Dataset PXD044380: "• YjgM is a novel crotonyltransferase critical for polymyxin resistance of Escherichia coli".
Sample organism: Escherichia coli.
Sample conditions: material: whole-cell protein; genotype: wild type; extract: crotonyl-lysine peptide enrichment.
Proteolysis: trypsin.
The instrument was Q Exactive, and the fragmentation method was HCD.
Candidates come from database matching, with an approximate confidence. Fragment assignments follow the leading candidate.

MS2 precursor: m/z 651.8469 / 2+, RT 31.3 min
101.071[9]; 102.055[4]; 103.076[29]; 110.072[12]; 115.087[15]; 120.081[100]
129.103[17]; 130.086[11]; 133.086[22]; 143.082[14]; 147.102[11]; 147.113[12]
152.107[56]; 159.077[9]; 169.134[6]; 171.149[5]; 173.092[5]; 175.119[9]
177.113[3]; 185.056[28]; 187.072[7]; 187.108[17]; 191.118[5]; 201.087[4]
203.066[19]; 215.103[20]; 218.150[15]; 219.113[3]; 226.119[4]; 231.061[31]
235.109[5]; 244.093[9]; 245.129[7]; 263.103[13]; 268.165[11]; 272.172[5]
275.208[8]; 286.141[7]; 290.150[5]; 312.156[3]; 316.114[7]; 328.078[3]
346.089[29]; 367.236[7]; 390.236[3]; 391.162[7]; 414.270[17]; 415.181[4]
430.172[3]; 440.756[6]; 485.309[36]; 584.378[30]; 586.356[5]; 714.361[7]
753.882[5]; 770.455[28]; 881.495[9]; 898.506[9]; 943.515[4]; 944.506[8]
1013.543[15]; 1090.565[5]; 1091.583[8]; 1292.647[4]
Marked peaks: imm. F 120.081; y4 485.309; y5 584.378; y6 770.455; y3 414.270; y1-18 129.103; a2 115.087; y8 1013.543; y2 218.150; b2 143.082; y1 147.113; y1-17 130.086; imm. Q 101.071; y7-17 881.495; internal FDQ 391.162; internal VAK[+68.0262] 367.236; b3 290.150; internal DQW 430.172
Top candidate: AAFDQWVAK[+68.0262]AK - 99%
Calculated monoisotopic mass: 1301.6768 Da | Precursor mass error: +1.9 ppm | Backbone bonds with an ion: 8 of 10 | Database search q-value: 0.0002 | From protein: Cytochrome bo(3) ubiquinol oxidase subunit 2 (cyoA, P0ABJ1) | Position in protein: 229-239 | Neutral mass: 1301.679 Da | Residues the ladder does not order: D4-Q5